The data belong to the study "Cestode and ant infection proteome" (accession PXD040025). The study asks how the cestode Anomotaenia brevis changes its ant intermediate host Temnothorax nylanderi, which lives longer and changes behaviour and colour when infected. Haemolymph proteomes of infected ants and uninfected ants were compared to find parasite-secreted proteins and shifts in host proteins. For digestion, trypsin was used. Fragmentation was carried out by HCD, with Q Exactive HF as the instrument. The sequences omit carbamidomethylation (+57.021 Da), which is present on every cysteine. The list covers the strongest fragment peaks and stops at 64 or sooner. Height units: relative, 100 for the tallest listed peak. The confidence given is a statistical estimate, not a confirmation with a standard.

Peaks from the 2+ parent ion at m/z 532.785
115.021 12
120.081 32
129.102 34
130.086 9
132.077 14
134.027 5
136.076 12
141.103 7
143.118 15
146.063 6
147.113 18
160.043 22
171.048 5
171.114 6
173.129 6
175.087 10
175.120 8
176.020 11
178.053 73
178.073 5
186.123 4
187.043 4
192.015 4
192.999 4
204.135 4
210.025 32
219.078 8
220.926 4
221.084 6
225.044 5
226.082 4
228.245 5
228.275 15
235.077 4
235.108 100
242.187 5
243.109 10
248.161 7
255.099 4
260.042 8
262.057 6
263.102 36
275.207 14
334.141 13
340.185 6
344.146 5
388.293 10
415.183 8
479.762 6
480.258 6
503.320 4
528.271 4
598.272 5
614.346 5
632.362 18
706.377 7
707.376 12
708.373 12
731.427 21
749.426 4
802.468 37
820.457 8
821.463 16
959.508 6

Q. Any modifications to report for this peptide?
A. No reportable modification.

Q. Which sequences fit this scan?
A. DFAVEDLKK, 0.99

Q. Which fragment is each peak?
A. imm F at 120.081, y1-H2O at 129.102, y1-NH3 at 130.086, y1 at 147.113, a2 at 235.108, b2 at 263.102, y2 at 275.207, b3 at 334.141, int VED at 344.146, y3 at 388.293, int AVED at 415.183, y4 at 503.320, y5-H2O at 614.346, y5 at 632.362, y6 at 731.427, y7 at 802.468

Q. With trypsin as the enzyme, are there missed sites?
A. Yes: after K8 (1 in all).

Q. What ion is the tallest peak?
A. The signal at m/z 235.108 corresponds to a2, namely the first 2 residues (DF), charge 1+, minus CO.

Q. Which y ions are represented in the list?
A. y1, y2, y3, y4, y5, y6 and y7.

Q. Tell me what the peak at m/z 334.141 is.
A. At m/z 334.141: b3, corresponding to the first 3 residues (DFA), charge 1+.